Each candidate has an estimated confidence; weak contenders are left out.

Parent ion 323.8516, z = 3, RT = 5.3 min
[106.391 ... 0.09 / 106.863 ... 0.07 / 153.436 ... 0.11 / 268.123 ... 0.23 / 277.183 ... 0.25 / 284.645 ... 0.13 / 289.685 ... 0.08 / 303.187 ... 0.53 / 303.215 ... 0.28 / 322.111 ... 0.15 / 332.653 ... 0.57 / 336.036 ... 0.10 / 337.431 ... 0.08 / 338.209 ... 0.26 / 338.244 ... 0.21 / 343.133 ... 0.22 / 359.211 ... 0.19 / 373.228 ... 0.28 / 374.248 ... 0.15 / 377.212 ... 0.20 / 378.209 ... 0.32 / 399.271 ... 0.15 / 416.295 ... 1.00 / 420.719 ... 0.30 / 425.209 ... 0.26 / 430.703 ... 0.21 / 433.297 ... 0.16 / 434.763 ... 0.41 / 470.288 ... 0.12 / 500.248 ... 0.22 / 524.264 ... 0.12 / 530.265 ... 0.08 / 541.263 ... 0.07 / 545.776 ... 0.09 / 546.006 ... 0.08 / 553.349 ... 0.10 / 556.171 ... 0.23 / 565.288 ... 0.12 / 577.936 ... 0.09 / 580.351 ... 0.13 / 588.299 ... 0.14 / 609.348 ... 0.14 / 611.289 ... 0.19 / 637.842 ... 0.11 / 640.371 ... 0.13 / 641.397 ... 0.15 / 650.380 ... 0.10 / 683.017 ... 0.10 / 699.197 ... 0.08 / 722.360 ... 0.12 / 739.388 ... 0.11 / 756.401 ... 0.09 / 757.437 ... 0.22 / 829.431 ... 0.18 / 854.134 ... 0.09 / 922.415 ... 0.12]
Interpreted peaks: [(303.215, "y2 +KR"), (416.295, "y3 +I"), (553.349, "y4 +H"), (277.183, "y4^2"), (378.209, "y6^2 +DS"), (399.271, "y3-NH3")]
Leading candidate: TIDSHIKR (95%)
PTMs: none
Theoretical neutral mass: 968.5403 Da
Precursor mass error: -7.6 ppm
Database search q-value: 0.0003
Precursor neutral mass: 968.533 Da
Stretches of unproven order: T1-I2, D3-S4, K7-R8

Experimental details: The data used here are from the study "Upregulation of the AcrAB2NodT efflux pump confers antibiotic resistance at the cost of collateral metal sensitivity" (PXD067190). Species sampled: Caulobacter vibrioides. Sample details: material: whole cells (total protein fraction). Enzyme used for proteolysis: trypsin. Instrument: timsTOF Pro.